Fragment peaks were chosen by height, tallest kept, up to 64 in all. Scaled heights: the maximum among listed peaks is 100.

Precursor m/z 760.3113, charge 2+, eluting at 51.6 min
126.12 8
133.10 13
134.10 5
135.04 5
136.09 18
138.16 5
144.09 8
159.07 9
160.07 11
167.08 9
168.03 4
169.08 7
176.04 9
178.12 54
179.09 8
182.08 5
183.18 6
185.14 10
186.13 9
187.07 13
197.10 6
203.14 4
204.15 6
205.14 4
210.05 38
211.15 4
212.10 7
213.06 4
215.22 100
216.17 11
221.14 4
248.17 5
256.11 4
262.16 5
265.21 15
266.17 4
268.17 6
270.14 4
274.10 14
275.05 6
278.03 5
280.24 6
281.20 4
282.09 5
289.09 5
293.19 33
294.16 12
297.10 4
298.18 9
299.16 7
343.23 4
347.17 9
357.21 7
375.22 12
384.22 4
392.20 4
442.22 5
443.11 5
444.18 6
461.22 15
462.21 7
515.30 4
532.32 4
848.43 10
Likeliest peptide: DAC[Carbamidomethyl]QGDSGGPLSC[Carbamidomethyl]PV
Chance of being right: 0.99
Modified residues: carbamidomethylation on C3 and carbamidomethylation on C13; Molecular formula: C59H94N18O25S2; Calculated mass: 1518.6079 Da; Precursor mass error: +0.1 ppm; Intensity explained: 27%; Backbone bonds with an ion: 6 of 14; Termini: one end was not made by the enzyme
What each peak is: 159.07: a2 | 169.08: b2-H2O | 187.07: b2 | 215.22: y2 | 347.17: b3 | 357.21: y3-H2O | 375.22: y3 | 515.30: b5-NH3 | 532.32: b5 | 848.43: b9

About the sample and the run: Enzyme used for proteolysis: trypsin. Acquired with HCD fragmentation. Expect fragment mass errors of up to 0.5 m/z.